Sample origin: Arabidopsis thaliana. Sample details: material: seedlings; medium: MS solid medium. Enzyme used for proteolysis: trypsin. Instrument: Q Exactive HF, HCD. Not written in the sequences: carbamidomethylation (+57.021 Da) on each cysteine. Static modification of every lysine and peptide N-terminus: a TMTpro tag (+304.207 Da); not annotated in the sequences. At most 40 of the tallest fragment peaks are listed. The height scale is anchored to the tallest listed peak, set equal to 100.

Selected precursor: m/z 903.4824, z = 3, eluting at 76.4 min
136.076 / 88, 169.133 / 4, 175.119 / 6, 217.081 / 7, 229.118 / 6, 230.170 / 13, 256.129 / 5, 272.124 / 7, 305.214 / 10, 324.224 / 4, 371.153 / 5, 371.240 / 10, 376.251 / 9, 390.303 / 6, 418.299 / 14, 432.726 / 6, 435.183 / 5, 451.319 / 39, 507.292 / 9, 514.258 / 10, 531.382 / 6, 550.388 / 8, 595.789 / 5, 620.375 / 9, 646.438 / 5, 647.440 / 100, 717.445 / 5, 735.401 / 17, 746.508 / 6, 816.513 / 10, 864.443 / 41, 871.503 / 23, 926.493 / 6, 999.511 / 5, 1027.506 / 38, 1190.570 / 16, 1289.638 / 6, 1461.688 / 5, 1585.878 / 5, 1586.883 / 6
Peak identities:
- 136.076: immonium Y
- 217.081: DT internal
- 229.118: LD internal
- 272.124: VGD internal
- 305.214: intact tag
- 324.224: y3^2
- 376.251: b1
- 451.319: y1
- 507.292: b2
- 550.388: y2
- 620.375: b3
- 647.440: y3
- 735.401: b4
- 746.508: y4
- 864.443: b5
- 999.511: a6
- 1027.506: b6
- 1190.570: b7
- 1289.638: b8
- 1461.688: b10
Peptide candidates:
#1 AMLDEYYVGDIDTATVPVK | 99%
Modified residues: only the fixed ones; Monoisotopic mass: 2707.4276 Da; Backbone bonds with an ion: 13 of 18; From protein: Cytochrome B5 isoform D (CYTB5-D, Q9ZWT2); Location: 70-88; Observed mass: 2707.425 Da